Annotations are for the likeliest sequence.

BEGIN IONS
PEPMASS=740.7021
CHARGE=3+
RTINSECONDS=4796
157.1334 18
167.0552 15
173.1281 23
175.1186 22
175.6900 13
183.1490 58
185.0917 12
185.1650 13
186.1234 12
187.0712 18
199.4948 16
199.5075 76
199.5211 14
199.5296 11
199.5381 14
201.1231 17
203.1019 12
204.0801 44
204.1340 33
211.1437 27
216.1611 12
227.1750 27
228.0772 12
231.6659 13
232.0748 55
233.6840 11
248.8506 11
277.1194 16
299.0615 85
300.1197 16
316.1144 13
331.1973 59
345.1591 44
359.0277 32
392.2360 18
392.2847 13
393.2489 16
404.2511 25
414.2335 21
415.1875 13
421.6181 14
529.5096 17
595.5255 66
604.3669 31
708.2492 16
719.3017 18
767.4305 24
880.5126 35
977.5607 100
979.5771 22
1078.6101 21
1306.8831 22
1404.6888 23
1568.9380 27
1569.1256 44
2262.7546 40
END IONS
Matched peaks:
y2	204.1340
y4	404.2511
y6	604.3669
y7	767.4305
y8	880.5126
y9	977.5607
y10	1078.6101
b2	232.0748
b3	345.1591
b7	719.3017
y2-H2O	186.1234
a2	204.0801
Likeliest peptide: C[+57.0215]ALSTADFFETPLYSLSIGK (confidence 99%)
PTMs: carbamidomethylation on C1
Monoisotopic mass: 2219.0820 Da
Precursor error: +1.1 ppm
Explained intensity: 29%
Cleavages seen: 10 of 19
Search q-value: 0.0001
Protein: Protein MEMO1 (A0A3Q0KTB5)
Organism: Schistosoma mansoni
Measured neutral mass: 2219.084 Da

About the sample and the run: Taxonomy: Schistosoma mansoni. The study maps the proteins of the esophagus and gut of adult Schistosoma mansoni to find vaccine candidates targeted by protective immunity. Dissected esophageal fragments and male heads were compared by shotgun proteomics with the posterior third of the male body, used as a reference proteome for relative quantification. Conditions of this sample: material: esophageal fragment; time: adult, 45 days after mouse infection. The enzyme used for digestion was trypsin.